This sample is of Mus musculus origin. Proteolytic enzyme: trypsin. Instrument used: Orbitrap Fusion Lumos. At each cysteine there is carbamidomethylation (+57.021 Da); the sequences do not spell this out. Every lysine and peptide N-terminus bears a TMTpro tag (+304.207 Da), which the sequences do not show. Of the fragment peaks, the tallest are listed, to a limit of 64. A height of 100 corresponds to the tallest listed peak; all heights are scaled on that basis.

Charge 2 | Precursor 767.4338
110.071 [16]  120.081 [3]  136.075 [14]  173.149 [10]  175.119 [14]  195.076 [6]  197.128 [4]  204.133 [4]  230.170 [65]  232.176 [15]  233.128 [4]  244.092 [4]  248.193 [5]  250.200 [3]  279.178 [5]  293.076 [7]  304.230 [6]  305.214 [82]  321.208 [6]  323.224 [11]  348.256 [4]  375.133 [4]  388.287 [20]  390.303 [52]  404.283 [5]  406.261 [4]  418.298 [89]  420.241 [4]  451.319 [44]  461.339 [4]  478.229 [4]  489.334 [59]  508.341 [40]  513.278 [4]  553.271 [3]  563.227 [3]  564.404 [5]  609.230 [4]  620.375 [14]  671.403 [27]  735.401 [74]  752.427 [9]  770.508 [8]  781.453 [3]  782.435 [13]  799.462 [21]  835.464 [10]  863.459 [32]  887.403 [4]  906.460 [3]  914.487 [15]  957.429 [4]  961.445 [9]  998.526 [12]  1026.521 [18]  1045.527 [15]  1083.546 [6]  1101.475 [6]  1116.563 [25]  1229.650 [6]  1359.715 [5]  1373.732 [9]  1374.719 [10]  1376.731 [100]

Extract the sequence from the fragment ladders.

With m/z 767.4338 and charge 2+, the precursor has a neutral mass of 1532.853 Da.

For the y series, read from the C-terminus and start from water plus a proton (19.018):
y1 451.319: +432.301 = K(+304.21)
y2 508.341: +57.022 = G
y3 671.403: +163.062 = Y
y4 799.462: +128.059 = Q
y5 914.487: +115.025 = D
y6 1045.527: +131.040 = M
y7 1116.563: +71.036 = A
Beyond the last y ion, up to the whole peptide (MH+): 417.30 = L/I with the terminal +304.21

Start at 1.007 (a proton) and follow the b series from the N-terminus:
b1 418.298: +417.291 = L/I with the terminal +304.21
b2 489.334: +71.036 = A
b3 620.375: +131.041 = M
b4 735.401: +115.026 = D
b5 863.459: +128.058 = Q
b6 1026.521: +163.062 = Y
b7 1083.546: +57.025 = G
Between the last b ion and the whole peptide (MH+ - H2O): 432.30 = K(+304.21)

Match: IAMDQYGK, calculated mass 1532.852 Da. The mass differences alone cannot distinguish L from I.

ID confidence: secure, 99%
Fragment matches: 451.319 [y1] | 508.341 [y2] | 671.403 [y3] | 799.462 [y4] | 914.487 [y5] | 1045.527 [y6] | 1116.563 [y7] | 418.298 [b1] | 489.334 [b2] | 620.375 [b3] | 735.401 [b4] | 863.459 [b5] | 1026.521 [b6] | 1083.546 [b7] | 781.453 [y4-H2O] | 782.435 [y4-NH3] | 390.303 [a1] | 461.339 [a2] | 835.464 [a5] | 998.526 [a6] | 244.092 [internal DQ] | 375.133 [internal MDQ] | 136.075 [immonium Y] | 305.214 [tag ion]